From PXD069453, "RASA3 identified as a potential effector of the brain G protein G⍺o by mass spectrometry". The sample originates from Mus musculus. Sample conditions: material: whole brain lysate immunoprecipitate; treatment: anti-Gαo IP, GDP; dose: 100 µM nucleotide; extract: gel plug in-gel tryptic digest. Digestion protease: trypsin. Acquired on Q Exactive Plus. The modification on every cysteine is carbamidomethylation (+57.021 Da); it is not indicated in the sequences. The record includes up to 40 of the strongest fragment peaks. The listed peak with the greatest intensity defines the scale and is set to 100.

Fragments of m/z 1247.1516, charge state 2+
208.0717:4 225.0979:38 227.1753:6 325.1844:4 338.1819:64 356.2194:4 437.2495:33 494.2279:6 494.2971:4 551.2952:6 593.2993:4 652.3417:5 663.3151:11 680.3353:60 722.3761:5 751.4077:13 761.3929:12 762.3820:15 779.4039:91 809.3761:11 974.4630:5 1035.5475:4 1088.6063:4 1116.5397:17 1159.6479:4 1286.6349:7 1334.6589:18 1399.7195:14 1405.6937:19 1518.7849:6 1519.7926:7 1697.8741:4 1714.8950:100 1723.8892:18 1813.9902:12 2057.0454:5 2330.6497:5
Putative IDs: {"SHLVNEVPVLASPDLLSEVSEMK": "99%"}
Error: +2.2 ppm
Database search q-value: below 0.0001
Protein's organism: Mus musculus
Order not shown by the fragments: S1-H2, P8-V9, S12-D14, S17-E18, S20-K23
Fragment assignments: 494.23 [y4+] | 593.30 [y5+] | 809.38 [y7+] | 1035.55 [y9+] | 1334.66 [y12+] | 1405.69 [y13+] | 1518.78 [y14+] | 1714.90 [y16+] | 1813.99 [y17+] | 2057.05 [y19+] | 225.10 [b2+] | 338.18 [b3+] | 437.25 [b4+] | 551.30 [b5+] | 680.34 [b6+] | 779.40 [b7+] | 1088.61 [b10+] | 1159.65 [b11+] | 1697.87 [y16-NH3+] | 663.32 [b6-NH3+] | 761.39 [b7-H2O+] | 762.38 [b7-NH3+] | 652.34 [a6+] | 751.41 [a7+] | 227.18 [internal LL] | 1519.79 [y14+ M+1]